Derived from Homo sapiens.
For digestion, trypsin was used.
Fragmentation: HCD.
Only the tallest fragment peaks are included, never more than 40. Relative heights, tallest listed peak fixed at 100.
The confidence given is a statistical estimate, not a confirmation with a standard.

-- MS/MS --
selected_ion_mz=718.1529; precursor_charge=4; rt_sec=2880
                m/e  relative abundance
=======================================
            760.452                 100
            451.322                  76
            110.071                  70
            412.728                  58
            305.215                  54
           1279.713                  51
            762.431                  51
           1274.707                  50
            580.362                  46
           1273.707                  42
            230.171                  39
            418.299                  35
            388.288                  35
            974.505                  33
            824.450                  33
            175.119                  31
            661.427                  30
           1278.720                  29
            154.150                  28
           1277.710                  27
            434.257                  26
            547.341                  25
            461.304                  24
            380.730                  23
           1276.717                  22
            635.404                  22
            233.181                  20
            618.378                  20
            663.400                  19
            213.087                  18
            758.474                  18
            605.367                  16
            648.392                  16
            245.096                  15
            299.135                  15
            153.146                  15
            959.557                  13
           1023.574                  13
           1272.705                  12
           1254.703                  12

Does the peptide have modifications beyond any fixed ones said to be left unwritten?
Yes, the peptide has a TMTpro tag on the N-terminus, a TMTpro tag on K8, oxidation on M15 and a TMTpro tag on K17.

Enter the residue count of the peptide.
It has 17 residues.

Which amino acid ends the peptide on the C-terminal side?
Lysine, K.

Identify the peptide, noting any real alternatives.
(tmtpro)-LETNPDIK(tmtpro)PSNVEPM(ox)EK(tmtpro) - high

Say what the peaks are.
299.135: internal PSN, 305.215: intact tag, 380.730: y(4)-64(2+), 412.728: y(4)(2+), 418.299: b(1), 451.322: y(1), 547.341: b(2), 580.362: y(2), 648.392: b(3), 663.400: y(3)-64, 758.474: internal PDIK(tmtpro), 760.452: b(8)(2+), 762.431: b(4), 824.450: y(4), 974.505: b(6), 1023.574: b(13)(2+)

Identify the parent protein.
Guanine nucleotide-binding protein-like 3 (GNL3, Q9BVP2), residues 92 to 108.

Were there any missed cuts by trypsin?
No site was missed.

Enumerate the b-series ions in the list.
b1, b2, b3, b4, b6, b8 and b13.

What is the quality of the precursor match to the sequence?
The m/z calculates to 718.1504, so the error is +3.5 ppm.